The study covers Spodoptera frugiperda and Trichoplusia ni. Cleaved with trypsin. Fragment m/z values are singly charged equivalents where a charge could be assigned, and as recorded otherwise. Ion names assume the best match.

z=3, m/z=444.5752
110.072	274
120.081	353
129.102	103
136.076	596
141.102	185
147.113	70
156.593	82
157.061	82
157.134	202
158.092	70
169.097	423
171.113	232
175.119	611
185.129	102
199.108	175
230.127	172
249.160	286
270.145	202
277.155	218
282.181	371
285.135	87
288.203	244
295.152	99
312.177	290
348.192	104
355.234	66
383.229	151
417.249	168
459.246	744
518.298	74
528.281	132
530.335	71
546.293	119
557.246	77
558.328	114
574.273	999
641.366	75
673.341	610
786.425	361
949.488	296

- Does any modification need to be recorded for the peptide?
  None.

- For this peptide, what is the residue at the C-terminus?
  That is arginine (R).

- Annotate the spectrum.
  y4 (574.273); y3 (459.246); y1 (175.119); y5 (673.341); imm Y (136.076); int. PA (169.097); int. PAL (282.181); y6 (786.425); imm F (120.081); y7 (949.488); y2 (312.177); int. LY-CO (249.160); imm H (110.072); a2 (171.113); int. LY (277.155); b3 (270.145); int. AL-CO (157.134); int. PA-CO (141.102); b2 (199.108); y3++ (230.127); b4 (383.229); b5-H2O (528.281); b5 (546.293); int. PALYL (558.328); int. ALY (348.192); int. AL (185.129); y2-NH3 (295.152); int. FH (285.135); y2++ (156.593); y4-NH3 (557.246); b6-H2O (641.366); a5 (518.298); y1-NH3 (158.092); a4 (355.234)

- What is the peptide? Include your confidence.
  TPALYLVDFHR (prob. 0.99)

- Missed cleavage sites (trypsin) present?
  It has none.

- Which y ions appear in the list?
  y1, y2, y3, y4, y5, y6 and y7.